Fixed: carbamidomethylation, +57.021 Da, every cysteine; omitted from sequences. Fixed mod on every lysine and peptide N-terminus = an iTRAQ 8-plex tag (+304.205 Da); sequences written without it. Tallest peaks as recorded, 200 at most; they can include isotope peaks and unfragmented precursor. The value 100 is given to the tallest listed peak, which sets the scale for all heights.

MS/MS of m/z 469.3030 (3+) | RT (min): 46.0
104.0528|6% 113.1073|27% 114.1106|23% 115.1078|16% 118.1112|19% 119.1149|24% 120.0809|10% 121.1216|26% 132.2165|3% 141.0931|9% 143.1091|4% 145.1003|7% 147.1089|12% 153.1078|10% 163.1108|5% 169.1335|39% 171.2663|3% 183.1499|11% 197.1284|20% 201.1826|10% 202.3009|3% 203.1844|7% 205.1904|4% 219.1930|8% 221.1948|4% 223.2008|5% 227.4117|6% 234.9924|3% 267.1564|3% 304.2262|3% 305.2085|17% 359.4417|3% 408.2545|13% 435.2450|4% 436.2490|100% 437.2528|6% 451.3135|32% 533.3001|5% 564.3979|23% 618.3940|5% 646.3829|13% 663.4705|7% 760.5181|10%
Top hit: MPIPVIK
Posterior probability: 99%
PTMs: only the fixed ones
Formula: C52[13C]14H116N14[15N]2O14S
Calculated mass: 1404.8988 Da
Precursor error: -8.3 ppm
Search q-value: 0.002
Neutral mass: 1404.887 Da
Fragment matches: 104.05 imm. M, 113.11 tag reporter, 114.11 tag reporter, 115.11 tag reporter, 118.11 tag reporter, 119.11 tag reporter, 121.12 tag reporter, 169.13 internal PV-CO, 197.13 internal PV, 305.21 cleaved tag, 408.25 a1, 436.25 b1, 437.25 b1 isotope, 451.31 y1, 533.30 b2, 564.40 y2, 618.39 a3, 646.38 b3, 663.47 y3, 760.52 y4

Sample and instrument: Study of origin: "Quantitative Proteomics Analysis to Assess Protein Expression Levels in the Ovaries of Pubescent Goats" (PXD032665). The sample derives from Capra hircus. Experimental condition: strain: Anhui white goat; material: ovary; itraq mix: prepubertal and pubertal ovaries. The protease used was trypsin. The experiment used Q Exactive HF as its mass spectrometer.